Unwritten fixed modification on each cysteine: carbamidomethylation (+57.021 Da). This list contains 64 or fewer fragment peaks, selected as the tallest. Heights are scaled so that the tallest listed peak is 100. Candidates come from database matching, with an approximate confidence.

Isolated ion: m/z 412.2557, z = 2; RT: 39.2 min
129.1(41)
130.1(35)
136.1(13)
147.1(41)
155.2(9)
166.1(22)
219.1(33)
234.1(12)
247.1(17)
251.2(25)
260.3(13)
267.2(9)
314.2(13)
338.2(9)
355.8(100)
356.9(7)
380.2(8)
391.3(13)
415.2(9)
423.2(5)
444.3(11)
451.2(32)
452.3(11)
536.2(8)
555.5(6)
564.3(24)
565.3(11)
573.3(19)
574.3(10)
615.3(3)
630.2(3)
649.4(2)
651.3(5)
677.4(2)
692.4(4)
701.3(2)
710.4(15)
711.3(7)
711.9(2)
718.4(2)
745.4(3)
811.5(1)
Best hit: IHEALLK - 99%
Elemental formula: C38H66N10O10
Precursor error: +0.6 ppm
Explained intensity: 65%
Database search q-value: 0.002
Measured neutral mass: 822.497 Da
Order taken from the database: none
Annotation: y1-H2O at 129.1 | y1 at 147.1 | b2-NH3 at 234.1 | b2 at 251.2 | y2 at 260.3 | y6 2+ at 355.8 | b3 at 380.2 | a4 at 423.2 | y4 at 444.3 | b4 at 451.2 | b4 13C at 452.3 | y5-H2O at 555.5 | b5 at 564.3 | b5 13C at 565.3 | y5 at 573.3 | y5 13C at 574.3 | a6 at 649.4 | b6 at 677.4 | y6-H2O at 692.4 | y6 at 710.4 | y6 13C at 711.3

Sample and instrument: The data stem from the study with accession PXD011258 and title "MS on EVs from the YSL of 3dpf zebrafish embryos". The sample material stems from Danio rerio. The study characterises extracellular vesicles (exosomes) in zebrafish using CD63-pHluorin as a marker. EVs from cultured zebrafish fibroblasts were profiled first. Then EVs from dissociated 3 dpf embryos expressing CD63-pHluorin in the yolk syncytial layer were enriched by GFP-trap and compared with a background pull-down from non-expressing control embryos. Digestion enzyme: trypsin. MS/MS on LTQ Orbitrap, fragmentation by HCD. Expect fragment mass errors of up to 0.5 m/z.